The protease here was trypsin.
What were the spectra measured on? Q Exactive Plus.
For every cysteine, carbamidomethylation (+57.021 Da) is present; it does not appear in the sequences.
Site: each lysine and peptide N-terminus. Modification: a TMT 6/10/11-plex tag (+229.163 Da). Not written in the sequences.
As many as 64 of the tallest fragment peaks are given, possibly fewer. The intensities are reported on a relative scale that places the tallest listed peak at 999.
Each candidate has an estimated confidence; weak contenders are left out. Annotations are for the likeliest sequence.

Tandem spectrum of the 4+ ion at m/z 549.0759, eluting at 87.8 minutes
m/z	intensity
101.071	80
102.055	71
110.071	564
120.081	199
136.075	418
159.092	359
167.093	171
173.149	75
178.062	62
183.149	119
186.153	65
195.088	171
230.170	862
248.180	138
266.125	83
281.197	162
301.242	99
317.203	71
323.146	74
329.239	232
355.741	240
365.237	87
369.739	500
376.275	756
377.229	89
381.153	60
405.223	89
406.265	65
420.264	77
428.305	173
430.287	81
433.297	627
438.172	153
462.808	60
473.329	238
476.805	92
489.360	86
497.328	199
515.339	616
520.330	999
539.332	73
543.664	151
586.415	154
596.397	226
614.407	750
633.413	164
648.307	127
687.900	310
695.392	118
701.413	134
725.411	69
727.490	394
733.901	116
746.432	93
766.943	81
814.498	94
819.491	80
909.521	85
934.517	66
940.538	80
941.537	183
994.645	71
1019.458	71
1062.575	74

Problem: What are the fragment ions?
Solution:
376.275 y1 +K
433.297 y2 +G
520.330 y3 +S
633.413 y4 +L
819.491 y5 +W
934.517 y6 +D
1062.575 y7 +Q
733.901 y11²⁺
329.239 b1 +V
428.305 b2 +V
515.339 b3 +S
614.407 b4 +V
727.490 b5 +L
994.645 b8 +PIG
687.900 b11²⁺ +HQD
497.328 b3-H2O
596.397 b4-H2O
301.242 a1
586.415 a4
167.093 internal-GH-CO
195.088 internal-GH
266.125 internal-HQ
323.146 internal-GHQ
381.153 internal-HQD
405.223 internal-PIGH
438.172 internal-GHQD
648.307 internal-PIGHQD
101.071 Imm-Q
110.071 Imm-H
159.092 Imm-W
230.170 whole tag

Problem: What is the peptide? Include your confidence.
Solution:
  VVSVLPIGHQDWLSGK (99%)